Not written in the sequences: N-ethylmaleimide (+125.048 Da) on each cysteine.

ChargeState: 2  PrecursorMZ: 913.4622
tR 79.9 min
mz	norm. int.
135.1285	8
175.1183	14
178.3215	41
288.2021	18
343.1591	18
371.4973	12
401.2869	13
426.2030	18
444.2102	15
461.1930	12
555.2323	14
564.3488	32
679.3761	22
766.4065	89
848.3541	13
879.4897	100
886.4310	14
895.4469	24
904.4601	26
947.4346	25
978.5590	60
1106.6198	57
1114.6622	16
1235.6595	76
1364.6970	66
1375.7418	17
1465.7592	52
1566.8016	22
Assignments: 175.1183 y1 | 288.2021 y2 | 343.1591 b4-H2O | 401.2869 y3 | 444.2102 b5-H2O | 564.3488 y4 | 679.3761 y5 | 766.4065 y6 | 848.3541 b8 | 879.4897 y7 | 904.4601 precursor-H2O²⁺ | 947.4346 b9 | 978.5590 y8 | 1106.6198 y9 | 1235.6595 y10 | 1364.6970 y11 | 1465.7592 y12 | 1566.8016 y13
Peptide candidates:
  SATTTEEQVISDYLLR, 0.99
Calculated monoisotopic mass: 1824.9105 Da; Intensity explained: 80%; Bonds covered: 13 of 15; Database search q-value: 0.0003

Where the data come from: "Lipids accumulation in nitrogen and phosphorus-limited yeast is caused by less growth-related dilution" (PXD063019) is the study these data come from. Organisms in this study: Yarrowia lipolytica and Rhodotorula toruloides. The peptides result from digestion with trypsin. Precursor fragmentation: HCD.